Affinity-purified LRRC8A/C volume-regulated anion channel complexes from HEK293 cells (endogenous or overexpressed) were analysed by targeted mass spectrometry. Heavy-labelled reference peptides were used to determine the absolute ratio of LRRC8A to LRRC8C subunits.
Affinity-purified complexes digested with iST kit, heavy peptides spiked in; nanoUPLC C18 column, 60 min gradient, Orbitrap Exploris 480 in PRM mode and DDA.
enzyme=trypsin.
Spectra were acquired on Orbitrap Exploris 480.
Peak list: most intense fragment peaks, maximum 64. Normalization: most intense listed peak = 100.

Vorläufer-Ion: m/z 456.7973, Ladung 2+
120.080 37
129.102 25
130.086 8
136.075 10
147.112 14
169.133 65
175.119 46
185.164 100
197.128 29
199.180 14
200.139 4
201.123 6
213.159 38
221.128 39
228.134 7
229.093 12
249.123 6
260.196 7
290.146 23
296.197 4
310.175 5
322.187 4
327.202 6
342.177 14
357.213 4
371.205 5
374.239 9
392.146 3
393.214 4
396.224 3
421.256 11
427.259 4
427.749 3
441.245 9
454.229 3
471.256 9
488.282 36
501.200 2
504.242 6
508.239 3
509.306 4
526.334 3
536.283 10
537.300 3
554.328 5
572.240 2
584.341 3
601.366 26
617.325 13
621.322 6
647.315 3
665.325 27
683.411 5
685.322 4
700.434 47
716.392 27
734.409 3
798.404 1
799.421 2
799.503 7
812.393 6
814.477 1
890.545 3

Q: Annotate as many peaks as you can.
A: 147.112 [y1 +K], 260.196 [y2 +L], 374.239 [y3 +N], 488.282 [y4 +N], 601.366 [y5 +L], 700.434 [y6 +V], 799.503 [y7 +V], 213.159 [b2 +LV], 129.102 [y1-H2O], 130.086 [y1-NH3], 357.213 [y3-NH3], 471.256 [y4-NH3], 584.341 [y5-NH3], 683.411 [y6-NH3], 185.164 [a2], 327.202 [internal VLN], 342.177 [internal LNN], 441.245 [internal VLNN]

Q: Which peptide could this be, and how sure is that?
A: LVVLNNLK
Estimated confidence: 0.99
Close rivals: none close